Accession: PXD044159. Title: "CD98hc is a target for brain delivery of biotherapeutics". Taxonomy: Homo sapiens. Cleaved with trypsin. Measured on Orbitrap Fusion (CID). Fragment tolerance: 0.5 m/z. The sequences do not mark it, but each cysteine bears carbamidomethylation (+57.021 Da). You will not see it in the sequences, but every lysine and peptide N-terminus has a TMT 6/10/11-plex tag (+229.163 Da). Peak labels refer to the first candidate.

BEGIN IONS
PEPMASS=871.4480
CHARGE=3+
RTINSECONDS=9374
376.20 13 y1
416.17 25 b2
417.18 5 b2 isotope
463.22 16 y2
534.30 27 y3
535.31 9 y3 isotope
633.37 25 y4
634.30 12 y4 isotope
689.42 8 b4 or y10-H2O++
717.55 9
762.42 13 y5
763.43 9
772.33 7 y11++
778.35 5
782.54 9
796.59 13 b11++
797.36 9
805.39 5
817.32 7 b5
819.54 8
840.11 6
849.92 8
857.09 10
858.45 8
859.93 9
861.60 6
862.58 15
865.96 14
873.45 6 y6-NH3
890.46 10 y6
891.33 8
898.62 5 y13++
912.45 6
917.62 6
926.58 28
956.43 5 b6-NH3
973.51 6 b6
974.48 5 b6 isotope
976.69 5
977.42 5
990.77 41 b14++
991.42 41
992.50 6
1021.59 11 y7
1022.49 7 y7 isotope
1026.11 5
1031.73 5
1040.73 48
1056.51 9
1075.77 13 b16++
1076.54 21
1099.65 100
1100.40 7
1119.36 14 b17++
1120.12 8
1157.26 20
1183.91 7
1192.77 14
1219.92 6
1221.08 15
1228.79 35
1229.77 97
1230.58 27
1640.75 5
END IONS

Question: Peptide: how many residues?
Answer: A total of 18 residues.

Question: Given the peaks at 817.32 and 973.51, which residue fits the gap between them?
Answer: The peaks are 156.19 apart, matching arginine (R) with residue mass 156.10.

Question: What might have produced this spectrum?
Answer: ADSWQRPFSTWMQEVASK
ID confidence: 0.99

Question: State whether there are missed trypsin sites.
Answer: No.

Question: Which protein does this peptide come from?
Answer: Paladin (PALD1, Q9ULE6), residues 793 to 810.

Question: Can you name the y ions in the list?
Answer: y1, y2, y3, y4, y5, y6, y7, y11 and y13.

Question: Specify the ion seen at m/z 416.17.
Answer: The ion b2 gives the peak at m/z 416.17; it corresponds to the first 2 residues (AD), charge 1+.